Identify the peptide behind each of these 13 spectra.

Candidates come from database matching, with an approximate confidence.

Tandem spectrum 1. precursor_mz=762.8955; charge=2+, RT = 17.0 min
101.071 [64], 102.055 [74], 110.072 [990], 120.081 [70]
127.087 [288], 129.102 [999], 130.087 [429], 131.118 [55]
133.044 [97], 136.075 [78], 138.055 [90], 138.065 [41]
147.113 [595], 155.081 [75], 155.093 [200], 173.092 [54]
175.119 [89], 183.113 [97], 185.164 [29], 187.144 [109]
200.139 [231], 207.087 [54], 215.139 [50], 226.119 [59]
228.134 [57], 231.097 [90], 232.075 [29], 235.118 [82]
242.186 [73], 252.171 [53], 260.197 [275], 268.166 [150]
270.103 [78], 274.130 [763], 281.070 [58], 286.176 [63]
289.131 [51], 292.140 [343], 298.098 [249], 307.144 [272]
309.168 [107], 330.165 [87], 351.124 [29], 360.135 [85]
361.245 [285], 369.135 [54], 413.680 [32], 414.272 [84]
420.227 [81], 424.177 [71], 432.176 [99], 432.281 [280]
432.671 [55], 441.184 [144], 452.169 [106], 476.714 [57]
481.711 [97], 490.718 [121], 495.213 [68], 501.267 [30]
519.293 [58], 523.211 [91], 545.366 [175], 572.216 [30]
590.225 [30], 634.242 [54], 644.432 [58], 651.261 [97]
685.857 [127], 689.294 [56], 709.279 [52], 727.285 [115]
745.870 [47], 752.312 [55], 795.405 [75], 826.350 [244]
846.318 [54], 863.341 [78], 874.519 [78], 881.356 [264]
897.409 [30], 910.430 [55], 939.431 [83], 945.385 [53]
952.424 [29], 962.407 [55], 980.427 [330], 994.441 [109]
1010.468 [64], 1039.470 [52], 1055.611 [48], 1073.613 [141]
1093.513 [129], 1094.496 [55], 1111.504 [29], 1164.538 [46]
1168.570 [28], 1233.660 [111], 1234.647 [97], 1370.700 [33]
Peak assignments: 101.07 is immonium Q | 102.06 is immonium E | 110.07 is immonium H | 127.09 is a(2) | 129.10 is y(1)-H2O | 130.09 is y(1)-NH3 | 133.04 is immonium C(cam) | 147.11 is y(1) | 155.08 is b(2) | 173.09 is int(AT) | 187.14 is int(TL-CO) | 215.14 is int(TL) | 231.10 is int(TE) | 232.08 is int(C(cam)A) | 235.12 is int(PH) | 242.19 is y(2)-H2O | 260.20 is y(2) | 268.17 is int(IAT-H2O) | 270.10 is int(HC(cam)-CO) | 274.13 is b(3)-H2O | 286.18 is int(IAT) | 292.14 is b(3) | 298.10 is int(HC(cam)) | 330.17 is int(TEV) | 360.14 is int(C(cam)AQ) | 361.25 is y(3) | 369.14 is int(HC(cam)A) | 414.27 is y(4)-H2O | 424.18 is a(4) | 432.18 is b(8)-H2O++ | 432.28 is y(4) | 432.67 is b(8)-NH3++ | 441.18 is b(8)++ | 452.17 is b(4) | 481.71 is b(9)-H2O++ | 490.72 is b(9)++ | 495.21 is a(5) | 523.21 is b(5) | 545.37 is y(5) | 634.24 is b(6)-NH3 | 644.43 is y(6) | 651.26 is b(6) | 685.86 is y(12)++ | 752.31 is b(7) | 863.34 is b(8)-H2O | 874.52 is y(8) | 881.36 is b(8) | 952.42 is a(9) | 962.41 is b(9)-H2O | 980.43 is b(9) | 1055.61 is y(10)-H2O | 1073.61 is y(10) | 1093.51 is b(10) | 1164.54 is b(11) | 1233.66 is y(11) | 1370.70 is y(12)
Candidate peptides: {"GPHC(cam)AQTEVIATLK": 0.99}

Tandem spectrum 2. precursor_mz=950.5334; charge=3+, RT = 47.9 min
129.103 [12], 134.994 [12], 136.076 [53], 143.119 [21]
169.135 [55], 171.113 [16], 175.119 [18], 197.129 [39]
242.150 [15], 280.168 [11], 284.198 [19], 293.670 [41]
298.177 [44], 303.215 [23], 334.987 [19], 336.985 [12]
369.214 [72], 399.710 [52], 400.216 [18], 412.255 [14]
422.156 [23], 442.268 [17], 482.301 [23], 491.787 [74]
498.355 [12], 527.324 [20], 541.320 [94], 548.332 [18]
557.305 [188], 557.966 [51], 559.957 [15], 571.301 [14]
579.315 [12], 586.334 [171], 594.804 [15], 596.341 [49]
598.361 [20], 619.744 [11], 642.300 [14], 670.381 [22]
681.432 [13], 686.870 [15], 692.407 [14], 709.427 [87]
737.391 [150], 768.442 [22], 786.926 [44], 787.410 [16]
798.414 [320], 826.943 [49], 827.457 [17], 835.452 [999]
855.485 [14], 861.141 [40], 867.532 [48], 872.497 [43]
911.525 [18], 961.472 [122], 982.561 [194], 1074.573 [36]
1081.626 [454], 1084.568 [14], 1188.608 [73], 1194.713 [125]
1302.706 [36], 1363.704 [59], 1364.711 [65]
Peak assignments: 129.10 is a(1) | 136.08 is immonium Y | 169.14 is int(PV-CO) | 175.12 is y(1) | 197.13 is int(PV) | 242.15 is int(LQ) | 280.17 is int(PVT-H2O) | 293.67 is y(5)++ | 298.18 is int(PVT) | 303.22 is y(2) | 369.21 is b(6)-NH3++ | 399.71 is y(7)++ | 412.26 is int(AINL) | 442.27 is int(KVDV) | 482.30 is int(PVTAI) | 586.33 is y(5) | 594.80 is y(10)++ | 596.34 is int(PVTAIN) | 686.87 is y(12)++ | 737.39 is y(13)++ | 786.93 is y(14)++ | 798.41 is y(7) | 826.94 is y(15)-NH3++ | 835.45 is y(15)++ | 961.47 is y(8) | 1074.57 is y(9) | 1188.61 is y(10)
Candidate peptides: {"(carb)-ILQLDKVDVIPVTAINLYPDGPEKR": 0.90}

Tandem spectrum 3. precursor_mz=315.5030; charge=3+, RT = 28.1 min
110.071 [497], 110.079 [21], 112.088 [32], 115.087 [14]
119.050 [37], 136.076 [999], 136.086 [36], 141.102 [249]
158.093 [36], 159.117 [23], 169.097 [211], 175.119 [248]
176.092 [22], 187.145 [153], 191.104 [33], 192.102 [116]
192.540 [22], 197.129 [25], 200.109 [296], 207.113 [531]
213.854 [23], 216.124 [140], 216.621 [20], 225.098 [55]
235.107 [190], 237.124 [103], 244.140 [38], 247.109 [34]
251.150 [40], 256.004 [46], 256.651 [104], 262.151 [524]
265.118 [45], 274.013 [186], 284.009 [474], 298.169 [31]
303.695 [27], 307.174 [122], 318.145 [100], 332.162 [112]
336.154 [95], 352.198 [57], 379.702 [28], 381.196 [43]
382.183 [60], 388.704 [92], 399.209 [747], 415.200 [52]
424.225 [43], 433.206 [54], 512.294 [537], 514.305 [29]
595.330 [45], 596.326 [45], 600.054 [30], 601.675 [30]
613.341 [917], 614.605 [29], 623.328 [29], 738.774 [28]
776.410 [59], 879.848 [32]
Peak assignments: 110.07 is immonium H | 112.09 is immonium R-NH3 | 136.08 is immonium Y | 141.10 is a(2) | 158.09 is y(1)-NH3 | 169.10 is b(2) | 175.12 is y(1) | 191.10 is y(3)-H2O++ | 200.11 is y(3)++ | 207.11 is int(AY-CO) | 225.10 is int(HS) | 235.11 is int(AY) | 237.12 is int(YT-CO) | 244.14 is y(2)-H2O | 247.11 is int(YT-H2O) | 251.15 is int(LH) | 256.65 is y(4)++ | 262.15 is y(2) | 265.12 is int(YT) | 298.17 is y(5)-H2O++ | 307.17 is y(5)++ | 318.15 is int(AYT-H2O) | 332.16 is b(3) | 336.15 is int(AYT) | 352.20 is int(TLH) | 379.70 is y(6)-H2O++ | 381.20 is y(3)-H2O | 382.18 is y(3)-NH3 | 388.70 is y(6)++ | 399.21 is y(3) | 415.20 is b(4)-H2O | 424.23 is y(7)++ | 433.21 is b(4) | 512.29 is y(4) | 595.33 is y(5)-H2O | 613.34 is y(5) | 776.41 is y(6)
Candidate peptides: {"PAYTLHSR": 0.99}

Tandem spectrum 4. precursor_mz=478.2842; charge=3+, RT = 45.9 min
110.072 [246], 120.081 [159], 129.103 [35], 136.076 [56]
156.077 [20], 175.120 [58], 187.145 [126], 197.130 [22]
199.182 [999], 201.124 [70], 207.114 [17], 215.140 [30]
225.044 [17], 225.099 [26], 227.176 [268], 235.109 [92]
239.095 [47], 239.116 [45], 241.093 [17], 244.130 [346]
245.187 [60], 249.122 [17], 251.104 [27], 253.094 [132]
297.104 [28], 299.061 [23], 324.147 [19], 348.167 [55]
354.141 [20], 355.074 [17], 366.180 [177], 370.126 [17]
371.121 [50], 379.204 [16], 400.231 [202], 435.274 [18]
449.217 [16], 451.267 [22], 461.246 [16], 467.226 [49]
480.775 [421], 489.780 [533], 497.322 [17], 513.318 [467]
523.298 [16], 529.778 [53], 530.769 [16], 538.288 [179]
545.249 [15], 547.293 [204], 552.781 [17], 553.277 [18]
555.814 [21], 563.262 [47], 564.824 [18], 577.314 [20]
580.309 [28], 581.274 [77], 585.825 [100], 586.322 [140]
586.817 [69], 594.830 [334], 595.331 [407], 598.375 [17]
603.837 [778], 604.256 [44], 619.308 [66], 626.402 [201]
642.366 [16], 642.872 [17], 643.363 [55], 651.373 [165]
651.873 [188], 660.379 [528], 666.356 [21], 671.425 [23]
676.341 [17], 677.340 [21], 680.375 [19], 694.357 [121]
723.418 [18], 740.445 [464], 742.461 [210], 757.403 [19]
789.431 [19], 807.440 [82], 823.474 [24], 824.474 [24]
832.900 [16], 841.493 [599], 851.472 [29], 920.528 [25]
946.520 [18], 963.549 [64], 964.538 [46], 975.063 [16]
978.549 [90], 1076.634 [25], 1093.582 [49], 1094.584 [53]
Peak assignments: 110.07 is immonium H | 199.18 is a(2) | 225.10 is int(N(deam)H-CO) | 227.18 is b(2) | 239.12 is int(HT) | 244.13 is y(2) | 253.09 is int(N(deam)H) | 354.14 is int(N(deam)HT) | 366.18 is int(LN(deam)H) | 400.23 is y(3) | 467.23 is int(LN(deam)HT) | 480.78 is y(8)-H2O++ | 489.78 is y(8)++ | 497.32 is int(NILR) | 513.32 is y(4) | 538.29 is y(9)-H2O++ | 547.29 is y(9)++ | 594.83 is y(10)-H2O++ | 595.33 is y(10)-H2O++ M+1 | 603.84 is y(10)++ | 626.40 is y(5) | 651.37 is y(11)-H2O++ | 651.87 is y(11)-H2O++ M+1 | 660.38 is y(11)++ | 723.42 is y(6)-NH3 | 740.45 is y(6) | 789.43 is b(7)-H2O | 807.44 is b(7) | 824.47 is y(7)-NH3 | 841.49 is y(7) | 920.53 is b(8) | 978.55 is y(8) | 1093.58 is y(9) | 1094.58 is y(9) M+1
Candidate peptides: {"LLLN(deam)HTNILRPQ": 0.99}

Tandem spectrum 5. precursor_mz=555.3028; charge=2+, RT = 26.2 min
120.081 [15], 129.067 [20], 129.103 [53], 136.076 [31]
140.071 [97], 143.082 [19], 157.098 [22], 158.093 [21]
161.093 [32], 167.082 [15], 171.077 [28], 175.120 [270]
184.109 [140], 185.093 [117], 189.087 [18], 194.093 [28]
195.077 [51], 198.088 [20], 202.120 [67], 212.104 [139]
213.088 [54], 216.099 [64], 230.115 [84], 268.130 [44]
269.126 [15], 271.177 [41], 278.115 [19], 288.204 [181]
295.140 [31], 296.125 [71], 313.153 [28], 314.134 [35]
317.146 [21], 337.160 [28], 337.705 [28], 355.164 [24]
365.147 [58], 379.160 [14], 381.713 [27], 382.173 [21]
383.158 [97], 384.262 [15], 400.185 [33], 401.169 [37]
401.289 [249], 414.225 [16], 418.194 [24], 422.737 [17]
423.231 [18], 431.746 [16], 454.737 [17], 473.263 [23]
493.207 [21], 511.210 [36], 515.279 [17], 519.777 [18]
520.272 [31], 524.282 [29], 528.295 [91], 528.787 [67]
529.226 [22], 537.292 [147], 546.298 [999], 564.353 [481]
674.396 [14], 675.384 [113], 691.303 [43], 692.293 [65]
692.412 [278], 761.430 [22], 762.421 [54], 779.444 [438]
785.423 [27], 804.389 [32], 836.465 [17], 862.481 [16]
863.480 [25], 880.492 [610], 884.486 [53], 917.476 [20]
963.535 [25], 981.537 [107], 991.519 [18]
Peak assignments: 136.08 is immonium Y | 158.09 is y(1)-NH3 | 161.09 is int(TS-CO) | 171.08 is int(TS-H2O) | 175.12 is y(1) | 189.09 is int(TS) | 198.09 is int(SQ-H2O) | 202.12 is a(2) | 212.10 is b(2)-H2O | 213.09 is b(2)-NH3 | 216.10 is int(SQ) | 230.12 is b(2) | 271.18 is y(2)-NH3 | 288.20 is y(2) | 313.15 is b(3)-H2O | 314.13 is b(3)-NH3 | 317.15 is int(TSQ) | 379.16 is int(SQY) | 381.71 is y(6)-NH3++ | 384.26 is y(3)-NH3 | 400.19 is b(4)-H2O | 401.17 is b(4)-NH3 | 401.29 is y(3) | 418.19 is b(4) | 431.75 is y(7)-H2O++ | 529.23 is b(5)-NH3 | 546.30 is prec-H2O++ | 564.35 is y(4) | 675.38 is y(5)-NH3 | 691.30 is b(6)-H2O | 692.29 is b(6)-NH3 | 692.41 is y(5) | 761.43 is y(6)-H2O | 762.42 is y(6)-NH3 | 779.44 is y(6) | 804.39 is b(7)-H2O | 862.48 is y(7)-H2O | 880.49 is y(7) | 917.48 is b(8)-H2O | 963.54 is y(8)-H2O | 981.54 is y(8)
Candidate peptides: {"QTTSQYLIR": 0.99}

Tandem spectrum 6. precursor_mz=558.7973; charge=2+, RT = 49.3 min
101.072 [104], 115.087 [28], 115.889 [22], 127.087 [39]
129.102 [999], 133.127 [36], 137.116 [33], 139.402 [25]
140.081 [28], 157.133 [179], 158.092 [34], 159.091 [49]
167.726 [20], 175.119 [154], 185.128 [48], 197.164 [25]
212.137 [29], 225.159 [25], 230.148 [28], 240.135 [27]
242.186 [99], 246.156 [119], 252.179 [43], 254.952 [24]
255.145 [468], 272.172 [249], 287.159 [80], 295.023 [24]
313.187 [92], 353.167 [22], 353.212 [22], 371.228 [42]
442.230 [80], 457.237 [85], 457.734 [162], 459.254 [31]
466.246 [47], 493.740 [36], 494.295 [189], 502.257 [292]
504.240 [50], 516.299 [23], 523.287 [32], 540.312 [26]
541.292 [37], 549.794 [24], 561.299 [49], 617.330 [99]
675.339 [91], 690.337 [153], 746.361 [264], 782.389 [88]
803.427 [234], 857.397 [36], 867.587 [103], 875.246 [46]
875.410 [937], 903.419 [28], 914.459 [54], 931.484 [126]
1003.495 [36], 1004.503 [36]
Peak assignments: 158.09 is y(1)-NH3 | 175.12 is y(1) | 225.16 is b(2)-NH3 | 242.19 is b(2) | 246.16 is y(2) | 371.23 is b(3) | 493.74 is y(8)-NH3++ | 502.26 is y(8)++ | 504.24 is y(4) | 549.79 is prec-H2O++ | 617.33 is y(5) | 746.36 is y(6) | 857.40 is y(7)-H2O | 875.41 is y(7) | 1003.50 is y(8) | 1004.50 is y(8) M+1
Candidate peptides: {"LKEELEEAR": 0.90, "LKQGMTWPR": 0.05}

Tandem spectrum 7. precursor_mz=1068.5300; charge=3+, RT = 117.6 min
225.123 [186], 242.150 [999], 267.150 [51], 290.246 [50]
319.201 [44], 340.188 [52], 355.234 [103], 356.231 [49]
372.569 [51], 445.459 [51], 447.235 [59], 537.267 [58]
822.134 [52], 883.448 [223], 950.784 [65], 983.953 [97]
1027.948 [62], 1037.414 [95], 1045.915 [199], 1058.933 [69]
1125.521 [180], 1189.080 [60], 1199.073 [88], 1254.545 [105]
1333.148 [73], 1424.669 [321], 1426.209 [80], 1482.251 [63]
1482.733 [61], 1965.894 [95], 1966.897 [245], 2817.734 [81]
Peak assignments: 225.12 is b(2)-NH3 | 242.15 is b(2) | 340.19 is int(PLE) | 355.23 is b(3) | 447.24 is y(3) | 1125.52 is y(8) | 1189.08 is y(20)-H2O++ | 1254.55 is y(9) | 1424.67 is y(11) | 1965.89 is y(16) | 1966.90 is y(16) M+1
Candidate peptides: {"LQLPSPTATSQLPLESDAVEC(cam)LNYQHYK isolated at M+1": 0.90}

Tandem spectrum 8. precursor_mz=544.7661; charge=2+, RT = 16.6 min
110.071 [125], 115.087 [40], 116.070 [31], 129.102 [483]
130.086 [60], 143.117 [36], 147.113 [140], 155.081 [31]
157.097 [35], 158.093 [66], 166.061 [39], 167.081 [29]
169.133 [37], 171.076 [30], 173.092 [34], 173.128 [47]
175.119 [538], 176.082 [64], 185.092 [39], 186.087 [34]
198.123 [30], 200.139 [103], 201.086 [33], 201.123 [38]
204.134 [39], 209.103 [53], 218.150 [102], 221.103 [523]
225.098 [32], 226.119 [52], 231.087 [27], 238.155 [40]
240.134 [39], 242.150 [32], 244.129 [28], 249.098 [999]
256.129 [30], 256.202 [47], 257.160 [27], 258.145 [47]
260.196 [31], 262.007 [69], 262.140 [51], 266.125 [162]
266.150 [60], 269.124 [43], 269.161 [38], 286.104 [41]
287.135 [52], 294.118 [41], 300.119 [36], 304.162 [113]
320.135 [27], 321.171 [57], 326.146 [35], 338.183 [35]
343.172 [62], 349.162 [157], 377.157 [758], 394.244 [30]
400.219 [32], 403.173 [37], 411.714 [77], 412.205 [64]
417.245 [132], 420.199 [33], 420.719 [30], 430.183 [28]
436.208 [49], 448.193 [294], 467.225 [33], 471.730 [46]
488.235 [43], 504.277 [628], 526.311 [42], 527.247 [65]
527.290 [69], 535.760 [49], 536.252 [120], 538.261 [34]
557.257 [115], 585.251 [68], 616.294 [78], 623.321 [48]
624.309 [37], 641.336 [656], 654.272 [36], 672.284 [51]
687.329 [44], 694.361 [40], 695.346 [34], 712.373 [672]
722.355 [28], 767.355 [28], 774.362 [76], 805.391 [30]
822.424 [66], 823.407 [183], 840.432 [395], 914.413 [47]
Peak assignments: 110.07 is immonium H | 158.09 is y(1)-NH3 | 173.13 is int(SL-CO) | 175.12 is y(1) | 201.12 is int(SL) | 209.10 is int(AH) | 221.10 is a(2) | 225.10 is int(HS) | 231.09 is b(2)-H2O | 244.13 is y(4)-NH3++ | 249.10 is b(2) | 266.13 is int(HQ) | 287.14 is y(2)-NH3 | 304.16 is y(2) | 321.17 is y(5)++ | 338.18 is int(HSL) | 349.16 is a(3) | 377.16 is b(3) | 400.22 is y(3)-NH3 | 411.71 is y(7)-H2O++ | 412.21 is y(7)-NH3++ | 417.25 is y(3) | 420.20 is a(4) | 420.72 is y(7)++ | 430.18 is b(4)-H2O | 448.19 is b(4) | 467.23 is int(HSLE) | 504.28 is y(4) | 535.76 is prec-H2O++ | 536.25 is prec-NH3++ | 557.26 is a(5) | 585.25 is b(5) | 623.32 is y(5)-H2O | 624.31 is y(5)-NH3 | 641.34 is y(5) | 654.27 is b(6)-H2O | 672.28 is b(6) | 694.36 is y(6)-H2O | 695.35 is y(6)-NH3 | 712.37 is y(6) | 767.36 is b(7)-H2O | 822.42 is y(7)-H2O | 823.41 is y(7)-NH3 | 840.43 is y(7) | 914.41 is b(8)
Candidate peptides: {"(pyro)-QHQAHSLER": 0.99}

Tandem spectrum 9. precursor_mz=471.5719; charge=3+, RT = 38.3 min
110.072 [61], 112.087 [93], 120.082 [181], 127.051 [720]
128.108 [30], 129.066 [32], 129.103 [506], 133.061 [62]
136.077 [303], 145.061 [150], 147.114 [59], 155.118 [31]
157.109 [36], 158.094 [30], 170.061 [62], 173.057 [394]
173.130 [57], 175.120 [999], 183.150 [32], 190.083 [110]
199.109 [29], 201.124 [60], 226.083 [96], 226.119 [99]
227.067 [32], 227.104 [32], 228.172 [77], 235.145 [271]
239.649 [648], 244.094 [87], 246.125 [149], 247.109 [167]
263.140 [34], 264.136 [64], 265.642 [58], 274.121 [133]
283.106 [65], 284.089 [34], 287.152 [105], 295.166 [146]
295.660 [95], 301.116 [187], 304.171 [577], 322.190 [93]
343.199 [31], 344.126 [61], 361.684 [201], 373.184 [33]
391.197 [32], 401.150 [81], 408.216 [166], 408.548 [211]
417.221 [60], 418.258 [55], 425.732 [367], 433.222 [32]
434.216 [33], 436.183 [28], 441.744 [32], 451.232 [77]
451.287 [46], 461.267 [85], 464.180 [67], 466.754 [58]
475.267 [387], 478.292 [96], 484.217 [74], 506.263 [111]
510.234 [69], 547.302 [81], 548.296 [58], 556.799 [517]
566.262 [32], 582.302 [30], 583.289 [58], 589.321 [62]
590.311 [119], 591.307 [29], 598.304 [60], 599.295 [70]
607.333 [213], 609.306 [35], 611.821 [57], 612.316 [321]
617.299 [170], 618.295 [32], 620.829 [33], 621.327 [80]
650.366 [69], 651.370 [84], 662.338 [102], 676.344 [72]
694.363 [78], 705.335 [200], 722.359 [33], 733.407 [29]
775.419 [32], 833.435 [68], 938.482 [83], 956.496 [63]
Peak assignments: 112.09 is immonium R-NH3 | 120.08 is immonium F | 136.08 is immonium Y | 145.06 is a(2) | 157.11 is y(1)-H2O | 158.09 is y(1)-NH3 | 173.06 is b(2) | 175.12 is y(1) | 228.17 is int(VK) | 235.15 is int(YV-CO) | 239.65 is y(3)++ | 244.09 is int(DQ) | 263.14 is int(YV) | 283.11 is b(3)-H2O | 284.09 is b(3)-NH3 | 295.17 is y(4)-H2O++ | 295.66 is y(4)-NH3++ | 301.12 is b(3) | 304.17 is y(4)++ | 343.20 is int(VKD) | 361.68 is y(5)++ | 391.20 is int(QYV) | 417.22 is y(6)-NH3++ | 425.73 is y(6)++ | 433.22 is int(EFR) | 436.18 is a(4) | 461.27 is y(3)-NH3 | 464.18 is b(4) | 466.75 is y(7)-NH3++ | 475.27 is y(7)++ | 478.29 is y(3) | 506.26 is int(YVKD) | 556.80 is y(8)++ | 589.32 is y(4)-H2O | 590.31 is y(4)-NH3 | 607.33 is y(4) | 611.82 is y(9)-H2O++ | 612.32 is y(9)-NH3++ | 620.83 is y(9)++ | 705.34 is y(5)-NH3 | 722.36 is y(5) | 833.44 is y(6)-NH3
Candidate peptides: {"GDQYVKDEFRR": 0.99}

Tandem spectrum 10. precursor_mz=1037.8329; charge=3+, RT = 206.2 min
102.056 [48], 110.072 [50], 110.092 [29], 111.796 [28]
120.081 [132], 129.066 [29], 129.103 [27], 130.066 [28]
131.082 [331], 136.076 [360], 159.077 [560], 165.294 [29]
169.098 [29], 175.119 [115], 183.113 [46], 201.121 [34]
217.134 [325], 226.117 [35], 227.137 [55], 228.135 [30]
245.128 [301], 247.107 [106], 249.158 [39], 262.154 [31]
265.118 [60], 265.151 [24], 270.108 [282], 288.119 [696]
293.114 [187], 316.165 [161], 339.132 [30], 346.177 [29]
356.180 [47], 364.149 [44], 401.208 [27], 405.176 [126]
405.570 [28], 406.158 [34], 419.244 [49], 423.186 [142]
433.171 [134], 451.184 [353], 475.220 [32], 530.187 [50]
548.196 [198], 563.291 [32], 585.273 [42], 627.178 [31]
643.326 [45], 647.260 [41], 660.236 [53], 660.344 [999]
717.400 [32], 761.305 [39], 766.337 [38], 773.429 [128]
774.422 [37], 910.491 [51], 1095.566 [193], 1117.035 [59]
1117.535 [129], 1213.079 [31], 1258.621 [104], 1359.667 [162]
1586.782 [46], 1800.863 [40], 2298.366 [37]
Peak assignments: 102.06 is immonium E | 110.07 is immonium H | 120.08 is immonium F | 129.07 is int(GA) | 131.08 is a(2) | 136.08 is immonium Y | 159.08 is b(2) | 169.10 is int(AP) | 175.12 is y(1) | 226.12 is int(APG) | 228.14 is int(NI) | 245.13 is y(4)-NH3++ | 247.11 is int(TY-H2O) | 265.12 is int(TY) | 270.11 is b(3)-H2O | 288.12 is b(3) | 293.11 is int(EY) | 316.17 is int(PFA) | 364.15 is int(AEY) | 419.24 is y(3) | 423.19 is a(4) | 433.17 is b(4)-H2O | 451.18 is b(4) | 548.20 is int(PGDYD) | 563.29 is y(5) | 643.33 is y(6)-NH3 | 660.34 is y(6) | 773.43 is y(7) | 910.49 is y(8) | 1095.57 is y(11) | 1117.04 is y(21)++ | 1117.54 is y(21)++ M+1 | 1258.62 is y(12) | 1359.67 is y(13) | 1586.78 is y(15)
Candidate peptides: {"SAEYIPFAPGDYDVNITYGGAHIPGSPFR": 0.99}

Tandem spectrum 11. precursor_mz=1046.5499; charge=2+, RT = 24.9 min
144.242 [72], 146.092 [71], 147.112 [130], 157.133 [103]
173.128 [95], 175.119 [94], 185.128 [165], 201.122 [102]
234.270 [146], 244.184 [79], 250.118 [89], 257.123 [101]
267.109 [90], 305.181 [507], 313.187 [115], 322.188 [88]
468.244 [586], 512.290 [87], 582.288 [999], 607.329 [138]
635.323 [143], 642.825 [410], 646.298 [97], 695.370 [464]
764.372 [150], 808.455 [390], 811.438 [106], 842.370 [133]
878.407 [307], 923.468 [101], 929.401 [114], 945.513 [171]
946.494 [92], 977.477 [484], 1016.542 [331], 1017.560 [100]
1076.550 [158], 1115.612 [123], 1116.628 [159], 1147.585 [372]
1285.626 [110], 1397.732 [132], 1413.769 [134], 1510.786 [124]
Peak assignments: 147.11 is y(1) | 157.13 is a(2) | 185.13 is b(2) | 257.12 is int(QQ) | 267.11 is int(HE) | 305.18 is y(3) | 313.19 is b(3) | 322.19 is int(AHL) | 468.24 is y(4) | 582.29 is y(5) | 607.33 is a(6) | 635.32 is b(6) | 642.83 is b(12)++ | 695.37 is y(6) | 764.37 is b(7) | 808.46 is y(7) | 878.41 is b(8) | 945.51 is y(8) | 977.48 is b(9) | 1016.54 is y(9) | 1076.55 is b(10) | 1115.61 is y(10) | 1147.59 is b(11) | 1397.73 is b(13)
Candidate peptides: {"ALQQGHENVVAHLINYGTK": 0.99}

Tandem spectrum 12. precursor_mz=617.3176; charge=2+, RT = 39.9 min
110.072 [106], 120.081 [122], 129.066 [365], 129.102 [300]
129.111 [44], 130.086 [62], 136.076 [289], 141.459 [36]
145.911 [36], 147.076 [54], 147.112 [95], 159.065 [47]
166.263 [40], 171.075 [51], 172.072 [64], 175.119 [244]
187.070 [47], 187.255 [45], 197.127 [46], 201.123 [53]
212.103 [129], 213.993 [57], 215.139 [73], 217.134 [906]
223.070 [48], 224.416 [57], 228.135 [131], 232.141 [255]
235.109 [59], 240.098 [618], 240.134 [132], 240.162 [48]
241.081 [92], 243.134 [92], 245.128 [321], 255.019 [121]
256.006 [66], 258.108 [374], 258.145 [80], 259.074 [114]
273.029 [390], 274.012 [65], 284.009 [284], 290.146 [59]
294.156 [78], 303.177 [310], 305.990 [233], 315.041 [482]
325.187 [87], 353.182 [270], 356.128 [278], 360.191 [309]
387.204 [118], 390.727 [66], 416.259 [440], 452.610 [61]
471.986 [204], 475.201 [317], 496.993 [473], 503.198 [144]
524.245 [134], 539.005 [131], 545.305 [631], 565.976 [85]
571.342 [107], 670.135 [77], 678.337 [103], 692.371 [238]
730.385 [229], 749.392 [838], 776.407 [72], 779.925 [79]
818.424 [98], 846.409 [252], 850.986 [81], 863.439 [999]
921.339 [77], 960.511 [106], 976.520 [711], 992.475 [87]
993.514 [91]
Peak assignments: 120.08 is immonium F | 129.07 is int(AG) | 172.07 is int(NG) | 175.12 is y(1) | 215.14 is int(EL-CO) | 228.14 is int(LN) | 232.14 is y(2) | 240.10 is b(2)-H2O | 241.08 is b(2)-NH3 | 243.13 is int(EL) | 258.11 is b(2) | 303.18 is y(3) | 353.18 is b(3)-H2O | 416.26 is y(4) | 524.25 is b(5)-H2O | 545.31 is y(5) | 692.37 is y(6) | 749.39 is y(7) | 846.41 is y(8)-NH3 | 863.44 is y(8) | 976.52 is y(9)
Candidate peptides: {"EQLNGFELAGR": 0.99}

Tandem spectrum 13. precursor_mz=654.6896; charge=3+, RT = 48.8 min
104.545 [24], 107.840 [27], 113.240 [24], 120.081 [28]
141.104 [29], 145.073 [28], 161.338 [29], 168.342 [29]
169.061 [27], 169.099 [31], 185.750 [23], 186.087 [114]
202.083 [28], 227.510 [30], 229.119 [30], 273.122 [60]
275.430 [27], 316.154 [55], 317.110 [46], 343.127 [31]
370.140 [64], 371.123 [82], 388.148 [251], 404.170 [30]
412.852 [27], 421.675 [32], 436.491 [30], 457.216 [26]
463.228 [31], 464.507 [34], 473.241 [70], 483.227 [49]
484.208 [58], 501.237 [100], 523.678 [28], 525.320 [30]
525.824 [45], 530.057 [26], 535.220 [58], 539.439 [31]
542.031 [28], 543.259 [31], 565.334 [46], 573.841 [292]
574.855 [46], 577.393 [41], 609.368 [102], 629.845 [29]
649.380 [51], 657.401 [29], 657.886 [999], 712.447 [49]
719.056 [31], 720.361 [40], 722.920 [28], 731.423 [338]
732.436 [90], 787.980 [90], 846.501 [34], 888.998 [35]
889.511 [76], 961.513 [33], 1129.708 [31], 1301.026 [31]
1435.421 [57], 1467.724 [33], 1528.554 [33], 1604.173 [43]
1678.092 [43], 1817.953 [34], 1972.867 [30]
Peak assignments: 120.08 is immonium F | 141.10 is int(PA-CO) | 169.06 is b(2)-NH3 | 169.10 is int(PA) | 186.09 is b(2) | 202.08 is int(NS) | 229.12 is int(DL) | 273.12 is b(3) | 316.15 is int(SDL) | 317.11 is int(NSD) | 370.14 is b(4)-H2O | 371.12 is b(4)-NH3 | 388.15 is b(4) | 473.24 is a(5) | 483.23 is b(5)-H2O | 484.21 is b(5)-NH3 | 501.24 is b(5) | 525.32 is y(9)++ | 565.33 is y(10)-NH3++ | 573.84 is y(10)++ | 609.37 is y(11)++ | 649.38 is y(12)-NH3++ | 657.89 is y(12)++ | 722.92 is y(13)-NH3++ | 731.42 is y(13)++ | 787.98 is y(14)++ | 889.00 is y(16)++
Candidate peptides: {"ANSDLFPAPPQIPSRPVR": 0.90}

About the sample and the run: Organism: Homo sapiens. Ions fragmented via HCD.